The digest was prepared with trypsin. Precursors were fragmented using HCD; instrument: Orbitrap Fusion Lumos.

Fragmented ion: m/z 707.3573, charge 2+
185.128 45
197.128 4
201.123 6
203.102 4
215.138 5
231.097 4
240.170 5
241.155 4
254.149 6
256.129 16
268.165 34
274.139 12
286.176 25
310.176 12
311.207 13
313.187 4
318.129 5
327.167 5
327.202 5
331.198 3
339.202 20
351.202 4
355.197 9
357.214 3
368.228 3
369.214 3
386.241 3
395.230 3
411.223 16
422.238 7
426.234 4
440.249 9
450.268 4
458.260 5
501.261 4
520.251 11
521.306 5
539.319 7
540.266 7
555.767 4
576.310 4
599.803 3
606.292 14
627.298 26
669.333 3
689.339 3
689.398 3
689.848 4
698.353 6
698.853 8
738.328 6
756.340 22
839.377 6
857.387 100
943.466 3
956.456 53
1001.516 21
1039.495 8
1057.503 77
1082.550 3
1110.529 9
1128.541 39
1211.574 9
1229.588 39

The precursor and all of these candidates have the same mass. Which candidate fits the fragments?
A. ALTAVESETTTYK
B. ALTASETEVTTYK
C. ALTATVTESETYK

Option C: ALTATVTESETYK.

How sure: 0.99
Fragment annotation: y2 at 310.176 | y3 at 411.223 | y4 at 540.266 | y5 at 627.298 | y6 at 756.340 | y7 at 857.387 | y8 at 956.456 | y9 at 1057.503 | y10 at 1128.541 | y11 at 1229.588 | b2 at 185.128 | b3 at 286.176 | b4 at 357.214 | b5 at 458.260 | y6-H2O at 738.328 | y7-H2O at 839.377 | y9-H2O at 1039.495 | y9-H2O++ at 520.251 | y10-H2O at 1110.529 | y10-H2O++ at 555.767 | y11-H2O at 1211.574 | y11-H2O++ at 606.292 | b3-H2O at 268.165 | b4-H2O at 339.202 | b5-H2O at 440.249 | b6-H2O at 539.319 | parent-H2O++ at 698.353 | int(LT-H2O) at 197.128 | int(TV) at 201.123 | int(TE-CO) at 203.102 | int(LT) at 215.138 | int(TE) at 231.097 | int(TAT-H2O) at 256.129 | int(TAT) at 274.139 | int(TES) at 318.129 | parent-H2O++ isotope at 698.853